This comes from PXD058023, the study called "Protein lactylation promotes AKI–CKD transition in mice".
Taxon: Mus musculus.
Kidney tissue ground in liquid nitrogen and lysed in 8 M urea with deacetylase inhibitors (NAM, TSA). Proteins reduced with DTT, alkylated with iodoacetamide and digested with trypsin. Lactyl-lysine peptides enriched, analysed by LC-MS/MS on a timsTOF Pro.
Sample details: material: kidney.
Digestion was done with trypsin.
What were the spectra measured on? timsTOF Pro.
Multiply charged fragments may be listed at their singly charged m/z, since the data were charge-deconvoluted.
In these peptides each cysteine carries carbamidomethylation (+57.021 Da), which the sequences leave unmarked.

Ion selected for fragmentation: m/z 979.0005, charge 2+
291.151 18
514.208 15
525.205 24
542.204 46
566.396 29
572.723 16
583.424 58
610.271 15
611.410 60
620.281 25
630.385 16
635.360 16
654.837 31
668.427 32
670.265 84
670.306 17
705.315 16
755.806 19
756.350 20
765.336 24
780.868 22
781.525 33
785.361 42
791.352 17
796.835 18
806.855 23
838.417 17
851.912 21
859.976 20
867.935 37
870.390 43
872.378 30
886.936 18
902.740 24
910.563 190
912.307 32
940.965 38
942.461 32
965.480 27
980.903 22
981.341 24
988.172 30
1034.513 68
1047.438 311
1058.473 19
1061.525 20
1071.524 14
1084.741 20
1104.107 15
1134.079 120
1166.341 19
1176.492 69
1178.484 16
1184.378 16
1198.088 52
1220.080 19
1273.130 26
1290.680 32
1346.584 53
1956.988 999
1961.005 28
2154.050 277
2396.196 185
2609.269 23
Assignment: LAVLK[hydroxyisobutyryl]GLEPDTDWEER (confidence 40%); alternatively none of these (confidence 60%)
Fragment assignments:
b5	611.41
b6	668.43
y12²⁺	780.87
b7	781.53
y14²⁺	886.94
b8	910.56
y8	1047.44
y9	1176.49
y11	1346.58
prec	1956.99